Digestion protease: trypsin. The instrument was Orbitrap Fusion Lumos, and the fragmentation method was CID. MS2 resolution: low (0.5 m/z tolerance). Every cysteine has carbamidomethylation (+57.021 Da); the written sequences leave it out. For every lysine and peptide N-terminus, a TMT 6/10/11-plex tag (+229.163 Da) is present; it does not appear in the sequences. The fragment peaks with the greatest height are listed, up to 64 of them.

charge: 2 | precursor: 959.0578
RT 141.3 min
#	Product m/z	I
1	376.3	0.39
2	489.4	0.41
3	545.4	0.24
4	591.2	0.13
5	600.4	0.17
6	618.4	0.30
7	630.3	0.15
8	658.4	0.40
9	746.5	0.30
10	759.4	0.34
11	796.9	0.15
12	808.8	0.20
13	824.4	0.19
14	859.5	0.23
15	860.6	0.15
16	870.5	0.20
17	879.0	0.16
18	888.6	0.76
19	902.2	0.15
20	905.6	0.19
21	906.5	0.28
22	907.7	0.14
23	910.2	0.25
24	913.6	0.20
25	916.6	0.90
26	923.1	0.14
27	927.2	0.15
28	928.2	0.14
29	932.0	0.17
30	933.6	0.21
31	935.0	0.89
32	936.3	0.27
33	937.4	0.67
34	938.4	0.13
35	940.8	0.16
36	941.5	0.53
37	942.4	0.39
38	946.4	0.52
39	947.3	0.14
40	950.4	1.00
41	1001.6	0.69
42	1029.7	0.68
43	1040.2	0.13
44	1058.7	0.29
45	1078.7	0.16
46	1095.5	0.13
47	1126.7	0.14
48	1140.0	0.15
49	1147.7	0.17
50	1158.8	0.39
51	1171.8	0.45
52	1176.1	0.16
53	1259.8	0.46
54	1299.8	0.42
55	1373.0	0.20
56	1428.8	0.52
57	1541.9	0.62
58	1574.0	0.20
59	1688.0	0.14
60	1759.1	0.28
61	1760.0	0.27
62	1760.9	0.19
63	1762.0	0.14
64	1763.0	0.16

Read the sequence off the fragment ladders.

The precursor ion (m/z 959.0578, charge 2+) has a neutral mass of 1916.101 Da.

y series from the C-terminal end, starting value H2O + H+ (19.018):
y1 376.3: +357.3 = K(+229.16)
y2 489.4: +113.1 = L/I
y3 618.4: +129.0 = E
y4 746.5: +128.1 = Q
y5 859.5: +113.0 = L/I
y6 916.6: +57.1 = G
y7 1029.7: +113.1 = L/I
y8 1158.8: +129.1 = E
y9 1259.8: +101.0 = T
y10 1373.0: +113.2 = L/I
y12 1574.0: +201.0 = possibly N + S (order not shown)
End of the y ladder to MH+: 343.1 = N with the terminal +229.16

b series read N-terminus first; origin at a proton (1.007):
b? 545.4: +544.4 = possibly E + W, after taking off the terminal +229.16 (order not shown)
b? 658.4: +113.0 = L/I
b? 759.4: +101.0 = T
b? 888.6: +129.2 = E
b? 1001.6: +113.0 = L/I
b? 1058.7: +57.1 = G
b? 1171.8: +113.1 = L/I
b? 1299.8: +128.0 = Q
b? 1428.8: +129.0 = E
b? 1541.9: +113.1 = L/I
MH+ - H2O - last b ion: 357.2 = K(+229.16)

Putting the steps together: N<201.0>LTELGLQELK. This is not a full sequence. Any L could be I.

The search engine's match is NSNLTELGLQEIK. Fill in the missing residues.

The gap of 201.0 is SN, calculated 201.075.
The whole peptide comes to 1916.098 Da, against 1916.101 measured.

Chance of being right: 99%
Fragment ions: 376.3 [y1], 489.4 [y2], 545.4 [b3], 600.4 [y3-H2O], 618.4 [y3], 630.3 [a4 or y9^2], 658.4 [b4], 746.5 [y4], 759.4 [b5], 859.5 [y5], 860.6 [y5 iso1], 870.5 [b6-H2O], 888.6 [b6], 916.6 [y6], 950.4 [precursor-H2O^2], 1001.6 [b7], 1029.7 [y7], 1058.7 [b8], 1158.8 [y8], 1171.8 [b9], 1259.8 [y9], 1299.8 [b10], 1373.0 [y10], 1428.8 [b11], 1541.9 [b12], 1574.0 [y12]